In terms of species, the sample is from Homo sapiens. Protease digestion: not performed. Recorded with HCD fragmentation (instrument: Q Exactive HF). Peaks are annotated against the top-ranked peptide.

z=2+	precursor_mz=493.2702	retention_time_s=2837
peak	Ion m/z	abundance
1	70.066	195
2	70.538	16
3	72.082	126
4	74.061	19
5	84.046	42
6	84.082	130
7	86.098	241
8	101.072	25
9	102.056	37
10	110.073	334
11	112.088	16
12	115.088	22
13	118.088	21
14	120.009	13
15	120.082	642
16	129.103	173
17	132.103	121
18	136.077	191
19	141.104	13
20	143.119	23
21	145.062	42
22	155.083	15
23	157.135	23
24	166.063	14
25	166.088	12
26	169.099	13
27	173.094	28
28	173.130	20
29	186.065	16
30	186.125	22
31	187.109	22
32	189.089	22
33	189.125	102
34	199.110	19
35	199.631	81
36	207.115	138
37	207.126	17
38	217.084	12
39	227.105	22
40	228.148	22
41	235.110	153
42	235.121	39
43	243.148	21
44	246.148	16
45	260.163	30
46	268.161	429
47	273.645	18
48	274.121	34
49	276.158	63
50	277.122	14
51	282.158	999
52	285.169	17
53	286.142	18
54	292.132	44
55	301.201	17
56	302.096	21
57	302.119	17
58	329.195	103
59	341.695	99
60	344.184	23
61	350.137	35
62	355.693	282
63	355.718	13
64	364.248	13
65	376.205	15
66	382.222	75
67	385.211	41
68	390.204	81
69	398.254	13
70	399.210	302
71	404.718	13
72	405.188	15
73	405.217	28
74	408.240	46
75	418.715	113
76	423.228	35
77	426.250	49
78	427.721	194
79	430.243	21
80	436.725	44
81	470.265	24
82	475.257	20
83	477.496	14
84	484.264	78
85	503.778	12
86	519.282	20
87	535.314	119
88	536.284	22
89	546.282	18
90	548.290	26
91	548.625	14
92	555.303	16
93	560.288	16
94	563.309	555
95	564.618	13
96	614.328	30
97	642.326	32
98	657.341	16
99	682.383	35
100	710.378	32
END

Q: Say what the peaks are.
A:
70.066 immonium P
74.061 immonium T
86.098 immonium L/I
110.073 immonium H
112.088 immonium R-NH3
120.082 immonium F
132.103 y1
145.062 int(SG)
155.083 int(AT-H2O)
173.094 int(AT)
189.125 y2
199.110 int(TP)
207.115 int(FS-CO)
207.126 int(PH-CO)
228.148 b2
235.110 int(FS)
235.121 int(PH)
273.645 b5-NH3++
274.121 int(FSG-H2O)
276.158 y3
282.158 b5++
292.132 int(FSG)
301.201 a3
329.195 b3
355.693 b6++
390.204 b7-H2O++
398.254 a4
399.210 b7++
405.217 y4-H2O
408.240 b4-H2O
418.715 b8-H2O++
423.228 y4
426.250 b4
427.721 b8++
484.264 precursor-H2O++
535.314 a5
546.282 b5-NH3
560.288 y5
563.309 b5
657.341 y6
682.383 a6
710.378 b6

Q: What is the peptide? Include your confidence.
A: RATPHFSGL (99%)

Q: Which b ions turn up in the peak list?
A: b2, b3, b4, b5, b6, b7 and b8.

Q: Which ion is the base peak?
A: Ion: b5++. m/z: 282.158. Corresponds to the first 5 residues (RATPH), charge 2+.